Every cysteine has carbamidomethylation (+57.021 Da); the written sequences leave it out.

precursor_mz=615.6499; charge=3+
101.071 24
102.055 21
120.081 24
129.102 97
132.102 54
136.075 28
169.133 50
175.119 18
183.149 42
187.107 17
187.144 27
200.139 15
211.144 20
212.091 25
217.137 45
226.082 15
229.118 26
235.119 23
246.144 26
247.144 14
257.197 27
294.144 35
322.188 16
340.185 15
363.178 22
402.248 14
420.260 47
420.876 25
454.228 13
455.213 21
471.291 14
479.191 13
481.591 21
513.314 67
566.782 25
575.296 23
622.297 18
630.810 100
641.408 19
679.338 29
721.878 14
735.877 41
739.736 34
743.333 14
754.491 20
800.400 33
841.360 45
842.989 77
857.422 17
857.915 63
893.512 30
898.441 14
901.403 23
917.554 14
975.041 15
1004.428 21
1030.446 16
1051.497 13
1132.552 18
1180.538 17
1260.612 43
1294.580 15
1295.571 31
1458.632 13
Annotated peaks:
  132.102 y(1)
  246.144 y(2)
  257.197 b(2)
  129.102 b(2)^2
  420.260 b(3)
  898.441 b(6)
  1132.552 b(8)
  566.782 b(8)^2
  1260.612 b(9)
  630.810 b(9)^2
  679.338 b(10)^2
  735.877 b(11)^2
  800.400 b(12)^2
  857.422 b(13)^2
  229.118 y(2)-NH3
  402.248 b(3)-H2O
  622.297 b(9)-NH3^2
  340.185 PIE internal
  363.178 PHQ internal
  454.228 PIEN internal
  479.191 PYW[Dioxidation] internal
  841.360 PYW[Dioxidation]PHQ internal
  101.071 imm. Q
  102.055 imm. E
  136.075 imm. Y
What it could be:
1) KKYPYW[Dioxidation]PHQPIENL, 85%
2) another sequence or form, 15%
Elemental formula: C88H125N21O23
Share of listed intensity explained: 45%
Neutral mass: 1843.928 Da

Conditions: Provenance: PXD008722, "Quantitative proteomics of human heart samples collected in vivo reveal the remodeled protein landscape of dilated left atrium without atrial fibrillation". Sample origin: Homo sapiens. Sample details: material: right atrium biopsy; clinical group: mitral valve regurgitation; fraction: 5. Digestion: trypsin. Mass spectrometer: Q Exactive. Fragmentation method: HCD.